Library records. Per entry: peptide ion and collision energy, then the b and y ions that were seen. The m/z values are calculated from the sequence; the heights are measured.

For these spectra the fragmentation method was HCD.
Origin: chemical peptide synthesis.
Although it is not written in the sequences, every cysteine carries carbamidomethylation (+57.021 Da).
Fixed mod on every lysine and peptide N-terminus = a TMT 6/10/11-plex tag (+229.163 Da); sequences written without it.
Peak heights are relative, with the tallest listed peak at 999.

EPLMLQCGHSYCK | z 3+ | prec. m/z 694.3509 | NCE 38
359.2128 629 b1+
376.2757 360 y1+
456.2656 90 b2+
462.2340 160 y5++
490.7447 40 y6++
536.3064 460 y2+
569.3496 490 b3+
570.7600 50 y7++
648.3255 70 b9++
691.3314 20 y9++
691.8416 100 b10++
699.3697 509 y3+
700.3901 999 b4+
756.8516 20 y10++
786.4017 739 y4+
813.4742 320 b5+
861.9200 60 y12++
923.4606 90 y5+
941.5328 160 b6+
980.4821 100 y6+
1101.5634 60 b7+
1140.5128 60 y7+
1158.5848 110 b8+
1268.5713 20 y8+

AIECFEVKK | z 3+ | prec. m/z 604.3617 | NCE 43
301.2073 999 b1+
367.2704 60 y2++
376.2757 709 y1+
414.2914 519 b2+
416.8047 230 y3++
481.3260 70 y4++
543.3340 539 b3+
554.8602 80 y5++
634.8755 150 y6++
699.3968 200 y7++
703.3646 310 b4+
718.4046 50 b8++
733.5336 180 y2+
755.9388 110 y8++
832.6021 120 y3+
850.4330 160 b5+
961.6447 60 y4+
979.4756 390 b6+
1078.5441 140 b7+
1108.7130 40 y5+
1268.7437 60 y6+
1397.7863 30 y7+

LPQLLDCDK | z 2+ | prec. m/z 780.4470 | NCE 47
343.2543 999 b1+
376.2757 979 y1+
440.3070 70 b2+
491.3027 120 y2+
568.3656 200 b3+
651.3333 280 y3+
681.4497 50 b4+
766.3603 160 y4+
879.4443 100 y5+
909.5607 10 b6+
992.5284 60 y6+
1217.6398 20 y8+

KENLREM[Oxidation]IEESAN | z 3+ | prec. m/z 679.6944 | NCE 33
133.0608 999 y1+
204.0979 240 y2+
291.1299 60 y3+
294.2177 30 b1++
358.7390 60 b2++
415.7604 40 b3++
420.1725 10 y4+
472.3025 130 b4++
550.3530 40 b5++
587.4281 10 b1+
614.8743 50 b6++
688.3920 50 b7++
716.4707 10 b2+
744.9341 30 b8++
809.4554 140 b9++
873.9767 250 b10++
917.4927 290 b11++
943.5977 50 b4+
953.0112 160 b12++

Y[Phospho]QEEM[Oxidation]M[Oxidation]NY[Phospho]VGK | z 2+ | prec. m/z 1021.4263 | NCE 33
376.2757 410 y1+
433.2972 999 y2+
473.1999 470 b1+
532.3656 380 y3+
601.2584 330 b2+
730.3010 380 b3+
775.3953 170 y4+
859.3436 470 b4+
889.4382 210 y5+
1006.3790 170 b5+
1036.4736 80 y6+
1183.5090 60 y7+
1267.4574 30 b7+
1312.5516 40 y8+
1510.4871 40 b8+
1609.5554 40 b9+

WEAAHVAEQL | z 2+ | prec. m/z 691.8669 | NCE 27
132.1019 20 y1+
260.1605 150 y2+
389.2031 50 y3+
412.7163 460 b5++
416.2495 10 b1+
460.2402 70 y4+
462.2505 410 b6++
497.7690 400 b7++
545.2921 30 b2+
559.3086 50 y5+
562.2903 849 b8++
616.3292 30 b3+
626.3196 999 b9++
687.3663 150 b4+
696.3675 40 y6+
767.4046 10 y7+
824.4252 190 b5+
838.4418 10 y8+
923.4937 200 b6+
994.5308 90 b7+
1123.5734 90 b8+

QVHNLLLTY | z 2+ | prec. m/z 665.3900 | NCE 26
182.0812 20 y1+
283.1288 100 y2+
354.7032 270 b4++
396.2129 40 y3+
411.2452 869 b5++
457.2972 30 b2+
467.7872 999 b6++
509.2970 10 y4+
524.3292 440 b7++
574.8531 180 b8++
594.3561 60 b3+
708.3990 60 b4+
821.4831 120 b5+
934.5671 170 b6+
1047.6512 90 b7+

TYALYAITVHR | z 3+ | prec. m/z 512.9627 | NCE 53
156.5926 20 y2++
175.1190 500 y1+
312.1779 130 y2+
331.2179 679 b1+
411.2463 80 y3+
494.2812 929 b2+
512.2939 200 y4+
522.3035 10 y9++
565.3184 999 b3+
625.3780 60 y5+
678.4024 270 b4+
696.4152 50 y6+
841.4657 30 b5+
859.4785 10 y7+

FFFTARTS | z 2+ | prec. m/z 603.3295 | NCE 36
106.0499 40 y1+
207.0975 190 y2+
363.1987 120 y3+
377.2386 579 b1+
434.2358 160 y4+
500.2843 699 b6++
524.3070 869 b2+
535.2834 160 y5+
550.8082 290 b7++
671.3754 959 b3+
682.3519 430 y6+
772.4232 999 b4+
829.4203 889 y7+
843.4603 539 b5+

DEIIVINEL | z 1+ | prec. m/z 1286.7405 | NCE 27
345.1971 50 b1+
375.1874 10 y3+
474.2397 100 b2+
587.3238 300 b3+
700.4079 649 b4+
799.4763 999 b5+
912.5604 729 b6+
1026.6033 210 b7+
1155.6459 340 b8+